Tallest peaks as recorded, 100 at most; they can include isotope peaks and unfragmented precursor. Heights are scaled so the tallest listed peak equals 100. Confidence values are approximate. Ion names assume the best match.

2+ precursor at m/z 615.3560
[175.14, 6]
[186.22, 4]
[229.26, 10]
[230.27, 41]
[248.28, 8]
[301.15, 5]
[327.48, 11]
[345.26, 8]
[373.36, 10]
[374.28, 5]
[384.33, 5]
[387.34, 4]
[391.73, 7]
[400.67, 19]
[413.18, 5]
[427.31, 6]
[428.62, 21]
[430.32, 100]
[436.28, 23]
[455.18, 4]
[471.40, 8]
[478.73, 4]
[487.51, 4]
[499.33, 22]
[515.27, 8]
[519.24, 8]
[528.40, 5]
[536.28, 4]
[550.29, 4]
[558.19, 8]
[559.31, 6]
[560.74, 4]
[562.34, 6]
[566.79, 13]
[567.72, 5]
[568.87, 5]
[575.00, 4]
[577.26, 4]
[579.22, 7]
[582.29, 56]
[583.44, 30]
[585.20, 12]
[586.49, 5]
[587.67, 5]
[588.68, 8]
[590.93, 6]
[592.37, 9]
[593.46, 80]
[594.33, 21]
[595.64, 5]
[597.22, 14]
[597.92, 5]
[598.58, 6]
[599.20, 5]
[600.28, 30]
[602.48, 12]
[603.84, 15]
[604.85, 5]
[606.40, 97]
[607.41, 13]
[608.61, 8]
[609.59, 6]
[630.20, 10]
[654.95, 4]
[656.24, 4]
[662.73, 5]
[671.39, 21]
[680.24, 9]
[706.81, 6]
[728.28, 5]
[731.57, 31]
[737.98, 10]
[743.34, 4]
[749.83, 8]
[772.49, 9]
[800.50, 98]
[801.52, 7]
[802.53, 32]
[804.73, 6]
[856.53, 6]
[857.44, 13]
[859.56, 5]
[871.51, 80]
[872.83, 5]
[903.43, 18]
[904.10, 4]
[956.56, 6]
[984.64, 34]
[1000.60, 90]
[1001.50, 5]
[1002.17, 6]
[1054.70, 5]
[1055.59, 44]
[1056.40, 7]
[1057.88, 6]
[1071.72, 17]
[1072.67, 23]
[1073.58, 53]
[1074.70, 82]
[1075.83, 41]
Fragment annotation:
175.14 y1 +R
602.48 y5
772.49 y7 +GI
515.27 b3 +(tmt)-LDG
743.34 b5 +ID
856.53 b6 +L
984.64 b7 +Q
1055.59 b8 +A
430.32 a2
606.40 parent-H2O(2+)
1056.40 b8 isotope
Putative peptide: (tmt)-LDGIDLQAR
P(correct): 0.95
Modifications: a TMT 6/10/11-plex tag on the N-terminus | Error: -0.3 ppm | Intensity explained: 19% | Bond coverage: 7 of 8 | Source protein: COP9 signalosome complex subunit 5 (PAPYR_10535, A0ABQ8U5U2) | Residues: 256-264 | Residues the ladder does not order: L1-D2

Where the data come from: The origin of the sample is Paratrimastix pyriformis. The sample: material: cells; tmt channels: differential centrifugation subcellular fractions (LOPIT). Proteins were proteolysed with trypsin. The measurements used Orbitrap Fusion as the mass spectrometer and CID for fragmentation. Fragment m/z values are accurate only to about 0.5.